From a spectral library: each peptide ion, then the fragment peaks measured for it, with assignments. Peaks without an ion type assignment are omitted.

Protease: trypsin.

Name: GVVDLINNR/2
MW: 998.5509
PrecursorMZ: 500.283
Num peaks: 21
129.102 100 a2+
157.097 44 b2+
158.091 9 y1-NH3+
175.119 21 y1+
187.108 7 int. VD-CO
201.124 7 int. DL-CO
215.103 13 int. VD
228.134 4 int. IN
229.118 5 int. DL
256.166 7 b3+
272.135 6 y2-NH3+
289.162 7 y2+
328.187 8 int. VDL
371.195 5 b4+
386.177 12 y3-NH3+
403.205 33 y3+
516.289 53 y4+
629.373 69 y5+
727.376 5 y6-NH3+
744.400 86 y6+
843.468 41 y7+
P(correct): 0.99

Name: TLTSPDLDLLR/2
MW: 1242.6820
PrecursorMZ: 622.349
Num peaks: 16
158.093 5 y1-NH3+
175.119 40 y1+
187.144 100 a2+
213.088 7 int. PD
215.139 33 b2+
288.203 8 y2+
298.176 7 b3-H2O+
401.288 16 y3+
421.243 14 y7++
441.197 6 int. PDLD
516.315 6 y4+
629.399 25 y5+
744.429 9 y6+
841.478 40 y7+
928.511 15 y8+
1029.559 38 y9+
P(correct): 0.99

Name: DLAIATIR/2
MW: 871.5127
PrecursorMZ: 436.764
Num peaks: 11
157.133 10 int. LA-CO
175.119 13 y1+
185.128 8 int. LA
201.124 100 a2+
229.118 38 b2+
271.177 5 y2-NH3+
300.155 13 b3+
389.252 8 y3+
460.288 36 y4+
573.372 26 y5+
644.409 48 y6+
P(correct): 0.99

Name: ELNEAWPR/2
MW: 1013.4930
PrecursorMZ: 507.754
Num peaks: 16
159.091 17 imm. W
175.119 56 y1+
215.139 99 a2+
225.123 21 b2-H2O+
226.083 15 int. NE-H2O
244.093 36 int. NE
255.144 42 y2-NH3+
272.172 100 y2+
315.131 19 int. NEA
339.167 30 b3-H2O+
458.251 48 y3+
468.209 13 b4-H2O+
529.288 71 y4+
658.329 36 y5+
755.351 11 y6-NH3+
772.375 67 y6+
P(correct): 0.99

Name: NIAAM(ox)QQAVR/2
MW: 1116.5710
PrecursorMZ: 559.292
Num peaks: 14
175.119 43 y1+
200.139 100 a2+
228.134 27 b2+
282.146 5 b3-NH3+
299.171 7 b3+
345.224 6 y3+
456.256 4 y4-NH3+
473.285 6 y4+
601.335 7 y5+
748.383 6 y6+
755.414 20 y7-CH4SO+
819.411 10 y7+
826.450 50 y8-CH4SO+
890.454 26 y8+
P(correct): 0.99